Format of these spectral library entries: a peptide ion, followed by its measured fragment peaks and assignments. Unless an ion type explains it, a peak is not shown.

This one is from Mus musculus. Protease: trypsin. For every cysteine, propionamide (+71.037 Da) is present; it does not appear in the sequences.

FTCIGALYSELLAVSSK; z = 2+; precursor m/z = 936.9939
249.122 34 b(2)
321.177 61 y(3)
405.157 57 b(3)-H2O
420.240 27 y(4)
423.170 30 b(3)
491.279 32 y(5)
933.521 41 y(9)
1096.577 47 y(10)
1209.664 52 y(11)
1337.725 100 y(13)
1450.800 28 y(14)
P(correct): 99%